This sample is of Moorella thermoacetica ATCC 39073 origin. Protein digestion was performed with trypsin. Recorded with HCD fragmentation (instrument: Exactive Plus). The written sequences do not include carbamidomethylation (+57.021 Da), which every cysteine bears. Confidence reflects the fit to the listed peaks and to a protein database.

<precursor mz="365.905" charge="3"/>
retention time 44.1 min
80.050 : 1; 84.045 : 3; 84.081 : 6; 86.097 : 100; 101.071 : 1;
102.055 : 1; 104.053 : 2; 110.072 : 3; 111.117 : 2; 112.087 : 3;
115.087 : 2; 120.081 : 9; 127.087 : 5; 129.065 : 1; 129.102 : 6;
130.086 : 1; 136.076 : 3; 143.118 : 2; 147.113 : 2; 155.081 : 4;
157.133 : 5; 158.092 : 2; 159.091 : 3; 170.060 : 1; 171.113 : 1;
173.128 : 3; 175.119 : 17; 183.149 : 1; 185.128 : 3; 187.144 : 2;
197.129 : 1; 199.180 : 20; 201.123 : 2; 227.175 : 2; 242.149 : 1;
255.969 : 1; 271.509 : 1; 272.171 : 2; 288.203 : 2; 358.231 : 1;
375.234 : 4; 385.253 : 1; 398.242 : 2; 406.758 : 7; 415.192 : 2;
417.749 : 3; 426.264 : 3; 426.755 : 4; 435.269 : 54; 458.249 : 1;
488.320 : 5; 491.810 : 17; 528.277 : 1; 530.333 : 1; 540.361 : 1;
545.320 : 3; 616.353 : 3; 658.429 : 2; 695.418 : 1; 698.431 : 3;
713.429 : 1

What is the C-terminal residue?
R, arginine.

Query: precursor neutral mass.
The m/z less the proton mass (1.00728), all multiplied by 3, is 1094.693 Da.

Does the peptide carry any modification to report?
Modifications to report: none.

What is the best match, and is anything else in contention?
IIGPGTLLRR
Estimated confidence: 99%

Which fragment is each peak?
86.10 immonium L/I; 112.09 immonium R-NH3; 127.09 int. GP-CO; 143.12 int. IG-CO; 155.08 int. GP; 158.09 y1-NH3+; 171.11 int. IG; 175.12 y1+; 199.18 a2+; 227.18 b2+; 271.51 y7+++; 358.23 y6++; 398.24 y7-NH3++; 406.76 y7++; 426.26 y8-H2O++; 426.76 y8-NH3++; 435.27 y8++; 491.81 y9++; 540.36 y4-NH3+; 658.43 y5+; 698.43 y6-NH3+